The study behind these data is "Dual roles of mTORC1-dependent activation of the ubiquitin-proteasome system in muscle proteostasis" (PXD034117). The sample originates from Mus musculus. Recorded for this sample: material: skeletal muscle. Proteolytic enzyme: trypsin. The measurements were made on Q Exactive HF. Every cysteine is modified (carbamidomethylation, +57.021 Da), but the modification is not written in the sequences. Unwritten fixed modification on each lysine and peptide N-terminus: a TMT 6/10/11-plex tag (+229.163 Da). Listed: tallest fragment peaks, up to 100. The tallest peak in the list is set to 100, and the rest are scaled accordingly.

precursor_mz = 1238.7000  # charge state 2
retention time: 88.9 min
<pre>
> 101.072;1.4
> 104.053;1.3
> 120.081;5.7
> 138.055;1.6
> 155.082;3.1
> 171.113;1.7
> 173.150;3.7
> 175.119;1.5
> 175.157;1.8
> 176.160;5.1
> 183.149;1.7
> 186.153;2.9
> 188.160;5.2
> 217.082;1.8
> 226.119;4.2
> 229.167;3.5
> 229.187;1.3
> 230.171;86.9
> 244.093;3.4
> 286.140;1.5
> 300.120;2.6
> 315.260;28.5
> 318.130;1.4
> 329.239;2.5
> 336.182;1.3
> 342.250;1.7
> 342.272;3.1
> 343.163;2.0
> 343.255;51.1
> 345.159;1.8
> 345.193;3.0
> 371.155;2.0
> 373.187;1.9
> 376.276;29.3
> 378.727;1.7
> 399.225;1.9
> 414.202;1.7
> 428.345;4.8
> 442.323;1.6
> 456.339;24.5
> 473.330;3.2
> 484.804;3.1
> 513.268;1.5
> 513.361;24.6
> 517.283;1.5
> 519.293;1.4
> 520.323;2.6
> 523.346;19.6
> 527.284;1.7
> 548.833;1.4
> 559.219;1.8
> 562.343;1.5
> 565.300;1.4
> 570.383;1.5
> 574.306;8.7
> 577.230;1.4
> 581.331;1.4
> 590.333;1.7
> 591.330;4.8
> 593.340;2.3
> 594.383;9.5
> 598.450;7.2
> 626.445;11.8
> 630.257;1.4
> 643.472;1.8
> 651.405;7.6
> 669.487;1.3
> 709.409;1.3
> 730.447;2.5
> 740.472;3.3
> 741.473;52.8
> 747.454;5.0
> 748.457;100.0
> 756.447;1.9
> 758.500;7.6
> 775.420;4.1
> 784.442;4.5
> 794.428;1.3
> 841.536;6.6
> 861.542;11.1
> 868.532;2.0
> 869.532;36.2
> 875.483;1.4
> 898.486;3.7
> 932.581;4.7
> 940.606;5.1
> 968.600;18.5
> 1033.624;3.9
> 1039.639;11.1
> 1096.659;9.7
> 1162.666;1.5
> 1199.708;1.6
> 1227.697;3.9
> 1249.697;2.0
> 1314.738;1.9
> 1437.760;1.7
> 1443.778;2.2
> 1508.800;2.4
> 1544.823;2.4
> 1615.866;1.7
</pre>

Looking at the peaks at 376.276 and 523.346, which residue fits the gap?
Gap of 147.070 observed, consistent with residue mass 147.068 for phenylalanine (F).

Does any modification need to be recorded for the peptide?
No, nothing to report.

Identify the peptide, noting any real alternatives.
IIGLDQVAGMSETALPGAFK, probability 0.99

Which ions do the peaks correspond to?
101.072 (imm Q), 104.053 (imm M), 120.081 (imm F), 155.082 (internal-PG), 171.113 (internal-IG), 217.082 (internal-SE), 226.119 (internal-PGA), 230.171 (cleaved tag), 244.093 (internal-DQ), 286.140 (internal-GLD), 300.120 (internal-SET-H2O), 315.260 (a1), 318.130 (internal-SET), 343.163 (internal-DQV), 343.255 (b1), 373.187 (internal-PGAF), 376.276 (y1), 399.225 (internal-IGLD), 414.202 (internal-GLDQ), 428.345 (a2), 456.339 (b2), 513.361 (b3), 523.346 (y2), 594.383 (y3), 598.450 (a4), 626.445 (b4), 651.405 (y4), 741.473 (b5), 748.457 (y5), 841.536 (a6), 861.542 (y6), 869.532 (b6), 932.581 (y7), 940.606 (a7), 968.600 (b7), 1033.624 (y8), 1039.639 (b8), 1096.659 (b9), 1162.666 (y9), 1199.708 (a10), 1227.697 (b10), 1249.697 (y10), 1314.738 (b11), 1437.760 (y12), 1443.778 (b12), 1508.800 (y13), 1544.823 (b13), 1615.866 (b14)

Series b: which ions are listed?
b1, b2, b3, b4, b5, b6, b7, b8, b9, b10, b11, b12, b13 and b14.

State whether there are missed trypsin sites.
No, none.

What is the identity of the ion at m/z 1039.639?
m/z: 1039.639 | Ion: b8 | Description: the first 8 residues (IIGLDQVA), charge 1+